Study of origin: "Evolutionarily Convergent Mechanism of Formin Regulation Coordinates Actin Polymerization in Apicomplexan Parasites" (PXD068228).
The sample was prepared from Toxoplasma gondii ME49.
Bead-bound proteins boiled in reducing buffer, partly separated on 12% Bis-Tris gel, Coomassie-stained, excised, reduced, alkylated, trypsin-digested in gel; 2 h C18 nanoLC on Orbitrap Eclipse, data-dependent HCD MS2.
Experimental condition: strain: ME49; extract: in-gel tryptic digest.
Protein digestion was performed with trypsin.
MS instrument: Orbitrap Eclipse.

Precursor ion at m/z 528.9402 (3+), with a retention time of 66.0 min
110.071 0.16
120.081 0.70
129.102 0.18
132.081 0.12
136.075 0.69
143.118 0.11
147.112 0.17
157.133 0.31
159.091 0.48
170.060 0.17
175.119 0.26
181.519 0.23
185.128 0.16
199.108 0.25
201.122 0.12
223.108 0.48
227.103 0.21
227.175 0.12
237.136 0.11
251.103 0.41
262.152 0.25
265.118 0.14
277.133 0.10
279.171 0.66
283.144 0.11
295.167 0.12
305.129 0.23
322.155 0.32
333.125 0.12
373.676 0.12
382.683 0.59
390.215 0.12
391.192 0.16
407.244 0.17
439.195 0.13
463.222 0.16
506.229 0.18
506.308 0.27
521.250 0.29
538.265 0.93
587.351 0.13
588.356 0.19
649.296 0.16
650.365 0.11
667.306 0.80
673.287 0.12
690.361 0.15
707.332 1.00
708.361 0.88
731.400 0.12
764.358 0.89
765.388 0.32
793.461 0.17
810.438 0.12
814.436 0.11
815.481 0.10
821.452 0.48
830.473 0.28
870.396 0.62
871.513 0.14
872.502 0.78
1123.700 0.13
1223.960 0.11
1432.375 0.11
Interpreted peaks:
| m/z | ion |
|---|---|
| 175.119 | y(1) |
| 262.152 | y(2) |
| 391.192 | y(3) |
| 538.265 | y(4) |
| 667.306 | y(5) |
| 764.358 | y(6) |
| 382.683 | y(6)++ |
| 407.244 | b(4) |
| 506.308 | b(5) |
| 708.361 | b(7) |
| 821.452 | b(8) |
| 649.296 | y(5)-H2O |
| 373.676 | y(6)-H2O++ |
| 690.361 | b(7)-H2O |
| 143.118 | a(2) |
| 793.461 | a(8) |
| 439.195 | internal HVSD |
| 110.071 | imm H |
| 120.081 | imm F |
Plausible peptides:
1. GIVHVSDLPEFESR - 99%
Formula: C70H109N19O23
Error: +2.8 ppm
Matched intensity: 40%
Neutral mass: 1583.799 Da